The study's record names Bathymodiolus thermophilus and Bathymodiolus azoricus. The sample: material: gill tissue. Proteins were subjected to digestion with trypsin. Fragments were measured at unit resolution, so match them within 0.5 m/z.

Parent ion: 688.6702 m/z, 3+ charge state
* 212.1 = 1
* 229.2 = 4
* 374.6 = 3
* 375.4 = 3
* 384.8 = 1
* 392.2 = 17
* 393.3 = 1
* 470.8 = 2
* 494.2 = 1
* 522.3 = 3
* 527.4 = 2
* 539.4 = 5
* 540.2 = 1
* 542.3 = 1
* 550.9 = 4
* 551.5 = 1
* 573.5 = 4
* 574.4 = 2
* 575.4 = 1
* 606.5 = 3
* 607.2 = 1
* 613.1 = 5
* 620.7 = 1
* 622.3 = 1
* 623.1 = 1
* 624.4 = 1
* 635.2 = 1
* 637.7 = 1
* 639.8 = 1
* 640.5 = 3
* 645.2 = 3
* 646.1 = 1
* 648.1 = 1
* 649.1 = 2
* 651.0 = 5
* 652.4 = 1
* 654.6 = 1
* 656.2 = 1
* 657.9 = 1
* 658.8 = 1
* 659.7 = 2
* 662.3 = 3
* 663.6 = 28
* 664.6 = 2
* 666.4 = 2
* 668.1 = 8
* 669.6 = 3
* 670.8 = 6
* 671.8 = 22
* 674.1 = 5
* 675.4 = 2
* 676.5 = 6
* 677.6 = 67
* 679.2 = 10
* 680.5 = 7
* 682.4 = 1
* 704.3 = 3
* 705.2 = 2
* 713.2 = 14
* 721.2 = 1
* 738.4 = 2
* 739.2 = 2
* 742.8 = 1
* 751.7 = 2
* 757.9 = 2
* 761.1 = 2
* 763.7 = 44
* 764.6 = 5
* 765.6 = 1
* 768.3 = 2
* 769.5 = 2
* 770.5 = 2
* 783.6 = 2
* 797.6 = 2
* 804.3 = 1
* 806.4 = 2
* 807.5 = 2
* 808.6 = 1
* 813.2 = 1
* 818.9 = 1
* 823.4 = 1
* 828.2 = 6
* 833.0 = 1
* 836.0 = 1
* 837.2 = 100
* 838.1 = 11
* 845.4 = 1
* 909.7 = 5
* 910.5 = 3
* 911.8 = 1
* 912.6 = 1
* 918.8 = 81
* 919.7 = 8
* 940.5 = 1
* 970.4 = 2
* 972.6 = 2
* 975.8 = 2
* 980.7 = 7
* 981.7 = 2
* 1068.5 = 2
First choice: NNYFTVTFHGDQIGSHVK
Confidence in the match: 99%
Close rivals: n/a
Modifications: none; Formula: C93H134N26O28; Calculated mass: 2062.9861 Da; Error: +1.3 ppm; Share of listed intensity explained: 49%; Backbone bonds with an ion: 6 of 17; Measured neutral mass: 2062.989 Da; Residues the ladder does not order: T5-V6, T7-I13, G14-K18
Identified fragments:
b3	392.2
b3 13C	393.3
b4-17	522.3
y5	527.4
y12^2	663.6
y13^2 or b12^2	713.2
y14^2	763.7
y15^2	837.2
y16^2	918.8
b8-17	970.4
y17^2	975.8